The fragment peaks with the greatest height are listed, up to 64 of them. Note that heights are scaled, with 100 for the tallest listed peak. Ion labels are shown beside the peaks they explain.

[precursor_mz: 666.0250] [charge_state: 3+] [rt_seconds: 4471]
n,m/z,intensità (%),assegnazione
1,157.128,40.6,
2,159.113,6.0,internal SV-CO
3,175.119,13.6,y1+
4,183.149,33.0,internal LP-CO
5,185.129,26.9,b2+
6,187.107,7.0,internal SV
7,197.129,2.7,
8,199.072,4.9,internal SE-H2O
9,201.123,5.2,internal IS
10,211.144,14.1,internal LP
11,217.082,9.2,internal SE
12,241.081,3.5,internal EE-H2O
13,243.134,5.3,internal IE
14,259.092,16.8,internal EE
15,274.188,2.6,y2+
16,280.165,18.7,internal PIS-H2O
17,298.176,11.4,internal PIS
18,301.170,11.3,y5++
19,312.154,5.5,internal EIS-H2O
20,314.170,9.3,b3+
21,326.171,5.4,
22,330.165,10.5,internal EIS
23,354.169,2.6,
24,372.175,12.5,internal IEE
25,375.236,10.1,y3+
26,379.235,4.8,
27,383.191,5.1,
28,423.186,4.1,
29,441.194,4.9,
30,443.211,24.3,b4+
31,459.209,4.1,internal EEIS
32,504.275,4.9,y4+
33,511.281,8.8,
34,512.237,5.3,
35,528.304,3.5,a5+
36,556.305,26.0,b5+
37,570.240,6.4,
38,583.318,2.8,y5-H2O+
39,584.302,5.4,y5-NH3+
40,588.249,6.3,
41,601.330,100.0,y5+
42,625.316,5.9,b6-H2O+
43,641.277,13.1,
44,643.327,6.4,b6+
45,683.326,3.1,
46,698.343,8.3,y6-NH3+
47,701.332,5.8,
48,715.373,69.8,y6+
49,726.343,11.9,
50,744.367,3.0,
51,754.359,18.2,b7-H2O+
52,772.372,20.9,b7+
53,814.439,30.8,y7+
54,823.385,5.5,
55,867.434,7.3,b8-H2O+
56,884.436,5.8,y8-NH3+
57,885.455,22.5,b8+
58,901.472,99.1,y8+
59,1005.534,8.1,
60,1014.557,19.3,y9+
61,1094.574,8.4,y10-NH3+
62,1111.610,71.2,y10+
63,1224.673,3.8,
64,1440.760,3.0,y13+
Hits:
* AIEEISELPISVNPETVR - 99%
Error: +0.4 ppm
Intensity explained: 84%
Bond coverage: 16 of 17
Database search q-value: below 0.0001
Protein match: Involucrin repeat protein (SMACR_04816, A0A8S8ZXQ8)
Residues: 3403-3420
Order not shown by the fragments: A1-I2

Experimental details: The biological source of the sample is Sordaria macrospora. Experimental condition: strain: R19027 (wild type); genotype: wild type; genome: PRJNA391581; material: mycelium; time: 7 days; medium: BMM liquid medium; method: trypsin digestion, pH 8. Enzyme: trypsin.